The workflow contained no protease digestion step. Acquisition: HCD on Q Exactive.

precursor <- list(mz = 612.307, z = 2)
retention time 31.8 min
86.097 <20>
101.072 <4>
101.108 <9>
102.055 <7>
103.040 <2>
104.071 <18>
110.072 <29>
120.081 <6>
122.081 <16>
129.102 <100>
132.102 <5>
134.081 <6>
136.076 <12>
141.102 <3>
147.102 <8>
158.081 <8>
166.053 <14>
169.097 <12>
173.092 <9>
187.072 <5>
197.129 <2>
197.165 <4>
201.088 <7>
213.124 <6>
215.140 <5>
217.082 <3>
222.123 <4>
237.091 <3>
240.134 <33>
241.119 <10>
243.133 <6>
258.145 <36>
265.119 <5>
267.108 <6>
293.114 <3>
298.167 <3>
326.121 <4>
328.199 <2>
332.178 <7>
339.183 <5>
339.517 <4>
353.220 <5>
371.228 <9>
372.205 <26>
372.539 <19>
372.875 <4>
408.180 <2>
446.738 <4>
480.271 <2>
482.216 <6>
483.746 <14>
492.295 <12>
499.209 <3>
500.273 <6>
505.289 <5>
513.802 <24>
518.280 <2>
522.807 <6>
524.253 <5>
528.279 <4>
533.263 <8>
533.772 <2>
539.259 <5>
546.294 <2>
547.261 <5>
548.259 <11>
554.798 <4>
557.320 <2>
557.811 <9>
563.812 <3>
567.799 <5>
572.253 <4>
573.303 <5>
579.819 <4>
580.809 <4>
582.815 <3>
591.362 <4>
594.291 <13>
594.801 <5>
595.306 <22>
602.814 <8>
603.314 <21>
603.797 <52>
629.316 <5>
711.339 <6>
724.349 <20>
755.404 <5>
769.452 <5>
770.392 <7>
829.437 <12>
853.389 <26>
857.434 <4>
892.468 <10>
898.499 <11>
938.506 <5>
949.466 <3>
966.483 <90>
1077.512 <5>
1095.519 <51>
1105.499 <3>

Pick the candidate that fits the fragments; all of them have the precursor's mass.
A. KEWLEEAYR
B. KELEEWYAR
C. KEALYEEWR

Answer: B, KELEEWYAR.

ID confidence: firm, 98%
Fragment assignments: 595.306 is y4; 724.349 is y5; 853.389 is y6; 966.483 is y7; 483.746 is y7++; 1095.519 is y8; 548.259 is y8++; 258.145 is b2; 371.228 is b3; 500.273 is b4; 629.316 is b5; 949.466 is y7-NH3; 1077.512 is y8-H2O; 539.259 is y8-H2O++; 240.134 is b2-H2O; 241.119 is b2-NH3; 353.220 is b3-H2O; 101.108 is a1; 603.314 is precursor-H2O++; 603.797 is precursor-NH3++; 86.097 is L/I immonium; 102.055 is E immonium; 136.076 is Y immonium